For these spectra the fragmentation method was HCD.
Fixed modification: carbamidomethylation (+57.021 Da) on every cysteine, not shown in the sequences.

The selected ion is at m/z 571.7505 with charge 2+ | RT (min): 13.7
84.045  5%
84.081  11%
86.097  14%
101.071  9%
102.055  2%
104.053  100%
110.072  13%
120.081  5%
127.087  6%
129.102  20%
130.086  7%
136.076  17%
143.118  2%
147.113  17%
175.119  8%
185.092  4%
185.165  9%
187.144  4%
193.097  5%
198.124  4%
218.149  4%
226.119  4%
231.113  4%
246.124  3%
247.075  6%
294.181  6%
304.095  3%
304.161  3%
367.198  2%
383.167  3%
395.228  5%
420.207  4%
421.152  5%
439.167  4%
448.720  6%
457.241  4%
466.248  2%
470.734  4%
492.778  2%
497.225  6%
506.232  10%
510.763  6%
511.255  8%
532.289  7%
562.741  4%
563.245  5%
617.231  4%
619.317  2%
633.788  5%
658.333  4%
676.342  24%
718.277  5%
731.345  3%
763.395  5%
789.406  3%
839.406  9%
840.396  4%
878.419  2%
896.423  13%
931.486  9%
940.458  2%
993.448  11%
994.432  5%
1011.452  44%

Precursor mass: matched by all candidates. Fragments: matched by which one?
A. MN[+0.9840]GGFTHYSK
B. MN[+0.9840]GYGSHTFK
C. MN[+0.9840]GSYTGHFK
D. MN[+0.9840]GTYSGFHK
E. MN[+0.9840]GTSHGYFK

Answer: B
Looking at matched b and y ions, we get 9 for A, 14 for B, 10 for C, 9 for D and 11 for E.

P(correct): 99%
Annotation: immonium K-NH3 = 84.081; immonium M = 104.053; immonium H = 110.072; immonium F = 120.081; y1-H2O = 129.102; y1-NH3 = 130.086; immonium Y = 136.076; y1 = 147.113; b2 = 247.075; y2 = 294.181; b3 = 304.095; internal-GSHT = 383.167; y3 = 395.228; y7(2+) = 420.207; y8(2+) = 448.720; y9-H2O(2+) = 497.225; y9(2+) = 506.232; y4 = 532.289; p-H2O(2+) = 562.741; p-NH3(2+) = 563.245; y5 = 619.317; y6-H2O = 658.333; y6 = 676.342; y7 = 839.406; y8-H2O = 878.419; y8 = 896.423; y9-H2O = 993.448; y9-NH3 = 994.432; y9 = 1011.452